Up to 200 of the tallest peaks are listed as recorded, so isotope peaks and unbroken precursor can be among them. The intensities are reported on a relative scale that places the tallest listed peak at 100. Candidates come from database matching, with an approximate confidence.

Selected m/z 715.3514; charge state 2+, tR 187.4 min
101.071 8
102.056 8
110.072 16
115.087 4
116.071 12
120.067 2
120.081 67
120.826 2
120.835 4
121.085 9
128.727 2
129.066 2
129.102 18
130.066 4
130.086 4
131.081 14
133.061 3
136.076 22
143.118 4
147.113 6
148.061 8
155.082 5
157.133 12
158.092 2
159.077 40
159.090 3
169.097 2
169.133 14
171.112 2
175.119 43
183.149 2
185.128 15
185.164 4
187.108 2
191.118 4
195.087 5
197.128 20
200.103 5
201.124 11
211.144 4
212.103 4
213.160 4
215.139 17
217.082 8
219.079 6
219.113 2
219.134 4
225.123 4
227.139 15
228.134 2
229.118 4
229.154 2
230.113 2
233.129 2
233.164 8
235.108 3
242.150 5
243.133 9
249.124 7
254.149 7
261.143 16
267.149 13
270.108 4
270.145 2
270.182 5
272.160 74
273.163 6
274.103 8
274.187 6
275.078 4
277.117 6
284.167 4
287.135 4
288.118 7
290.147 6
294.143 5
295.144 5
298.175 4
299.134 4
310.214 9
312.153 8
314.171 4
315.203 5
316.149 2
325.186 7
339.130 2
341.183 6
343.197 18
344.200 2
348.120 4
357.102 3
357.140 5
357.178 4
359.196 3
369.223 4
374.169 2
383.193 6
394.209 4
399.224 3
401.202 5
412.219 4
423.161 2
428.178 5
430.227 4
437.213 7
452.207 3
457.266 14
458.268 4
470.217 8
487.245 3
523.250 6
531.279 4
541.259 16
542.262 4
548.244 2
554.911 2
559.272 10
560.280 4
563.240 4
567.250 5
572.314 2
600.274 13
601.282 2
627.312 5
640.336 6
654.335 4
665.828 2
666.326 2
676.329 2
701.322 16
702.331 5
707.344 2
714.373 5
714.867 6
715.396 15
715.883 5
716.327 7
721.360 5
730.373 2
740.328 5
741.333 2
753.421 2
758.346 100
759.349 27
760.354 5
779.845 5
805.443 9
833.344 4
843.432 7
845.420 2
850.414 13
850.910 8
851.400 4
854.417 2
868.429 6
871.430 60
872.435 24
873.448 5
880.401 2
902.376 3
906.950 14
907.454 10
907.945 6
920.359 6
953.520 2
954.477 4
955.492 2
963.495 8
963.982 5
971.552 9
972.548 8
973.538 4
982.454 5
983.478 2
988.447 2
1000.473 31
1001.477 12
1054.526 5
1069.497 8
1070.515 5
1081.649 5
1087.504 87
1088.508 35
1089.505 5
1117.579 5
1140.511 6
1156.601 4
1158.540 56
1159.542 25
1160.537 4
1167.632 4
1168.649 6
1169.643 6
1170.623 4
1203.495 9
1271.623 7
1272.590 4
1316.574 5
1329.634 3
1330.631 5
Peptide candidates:
1) SALASEIGTYFDR [99%]
PTMs: none; Chemical formula: C63H96N16O22; Calculated mass: 1428.6885 Da; Mass error: -0.2 ppm; Explained intensity: 57%; Termini: one end was not made by the enzyme; Stretches of unproven order: S1-A2
Marked peaks: 102.056: Imm-E; 120.081: Imm-F; 121.085: Imm-F isotope; 131.081: a2; 136.076: Imm-Y; 143.118: int. IG-CO; 157.133: int. AL-CO; 158.092: y1-NH3; 159.077: b2; 171.112: int. IG; 175.119: y1; 185.128: int. AL; 215.139: int. EI-CO; 217.082: int. SE; 225.123: int. EI-H2O; 243.133: int. EI; 254.149: b3-H2O; 270.108: int. ASE-H2O; 272.160: b3; 273.163: b3 isotope; 288.118: int. ASE; 290.147: y2; 315.203: a4; 325.186: b4-H2O; 343.197: b4; 344.200: b4 isotope; 401.202: int. LASE; 412.219: b5-H2O; 430.227: b5; 437.213: y3; 531.279: a6; 541.259: b6-H2O; 542.262: b6-H2O isotope; 559.272: b6; 560.280: b6 isotope; 600.274: y4; 601.282: y4 isotope; 627.312: y11-H2O²⁺; 701.322: y5; 702.331: y5 isotope; 758.346: y6; 759.349: y6 isotope; 760.354: y6 2nd isotope; 871.430: y7; 872.435: y7 isotope; 982.454: y8-H2O; 1000.473: y8; 1001.477: y8 isotope; 1069.497: y9-H2O; 1087.504: y9; 1088.508: y9 isotope; 1089.505: y9 2nd isotope; 1158.540: y10; 1159.542: y10 isotope; 1160.537: y10 2nd isotope; 1271.623: y11

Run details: Enzyme used for proteolysis: trypsin. The mass spectrometer used was Q Exactive, with HCD as the fragmentation method.